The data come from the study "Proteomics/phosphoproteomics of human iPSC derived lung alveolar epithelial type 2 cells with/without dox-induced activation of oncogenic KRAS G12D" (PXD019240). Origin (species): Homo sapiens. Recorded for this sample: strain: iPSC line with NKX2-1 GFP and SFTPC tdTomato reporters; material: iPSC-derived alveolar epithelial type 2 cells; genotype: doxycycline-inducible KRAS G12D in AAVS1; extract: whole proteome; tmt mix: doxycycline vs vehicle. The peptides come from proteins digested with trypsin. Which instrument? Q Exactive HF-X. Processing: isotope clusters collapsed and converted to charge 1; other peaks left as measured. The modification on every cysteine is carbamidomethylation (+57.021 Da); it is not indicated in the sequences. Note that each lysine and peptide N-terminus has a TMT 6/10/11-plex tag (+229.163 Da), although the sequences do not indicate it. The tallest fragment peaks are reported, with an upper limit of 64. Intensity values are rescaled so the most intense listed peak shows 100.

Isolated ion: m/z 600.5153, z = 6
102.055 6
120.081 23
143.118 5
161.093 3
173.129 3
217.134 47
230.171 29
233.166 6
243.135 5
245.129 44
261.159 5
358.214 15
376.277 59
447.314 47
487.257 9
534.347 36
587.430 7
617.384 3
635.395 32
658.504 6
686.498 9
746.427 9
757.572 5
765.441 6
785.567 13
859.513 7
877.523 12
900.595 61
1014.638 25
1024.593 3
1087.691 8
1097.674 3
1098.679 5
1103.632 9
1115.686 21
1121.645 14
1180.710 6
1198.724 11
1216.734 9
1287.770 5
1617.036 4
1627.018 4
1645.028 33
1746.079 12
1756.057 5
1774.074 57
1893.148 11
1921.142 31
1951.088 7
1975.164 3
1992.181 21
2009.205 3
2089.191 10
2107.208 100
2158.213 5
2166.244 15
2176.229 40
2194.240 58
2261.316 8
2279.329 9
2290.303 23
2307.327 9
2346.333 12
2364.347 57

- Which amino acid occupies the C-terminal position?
  Lysine (K)

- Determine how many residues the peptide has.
  25 amino acid residues.

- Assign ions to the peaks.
  376.277 [y1] | 447.314 [y2] | 534.347 [y3] | 635.395 [y4] | 877.523 [y6] | 1024.593 [y7] | 1121.645 [y8] | 587.430 [b1] | 686.498 [b2] | 785.567 [b3] | 900.595 [b4] | 1014.638 [b5] | 1115.686 [b6] | 1216.734 [b7] | 1287.770 [b8] | 1645.028 [b9] | 1774.074 [b10] | 1921.142 [b11] | 1992.181 [b12] | 2107.208 [b13] | 2194.240 [b14] | 2307.327 [b15] | 2364.347 [b16] | 617.384 [y4-H2O] | 859.513 [y6-H2O] | 1103.632 [y8-H2O] | 1097.674 [b6-H2O] | 1198.724 [b7-H2O] | 1627.018 [b9-H2O] | 1756.057 [b10-H2O] | 1975.164 [b12-NH3] | 2089.191 [b13-H2O] | 2176.229 [b14-H2O] | 2290.303 [b15-NH3] | 2346.333 [b16-H2O] | 658.504 [a2] | 757.572 [a3] | 1087.691 [a6] | 1617.036 [a9] | 1746.079 [a10] | 1893.148 [a11] | 2166.244 [a14] | 2279.329 [a15] | 217.134 [int. PF-CO] | 233.166 [int. FL-CO] | 243.135 [int. LE] | 245.129 [int. PF] | 261.159 [int. FL] | 358.214 [int. IPF] | 487.257 [int. PFLE] | 102.055 [imm E] | 120.081 [imm F] | 230.171 [intact tag]

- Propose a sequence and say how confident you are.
  KVVDNTTAKEFADSLGIPFLETSAK 99%

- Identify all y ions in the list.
  y1, y2, y3, y4, y6, y7 and y8.

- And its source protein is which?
  Ras-related protein Rab-1B (RAB1B, Q9H0U4), residues 129 to 153 (other genes whose proteins hold it: 1).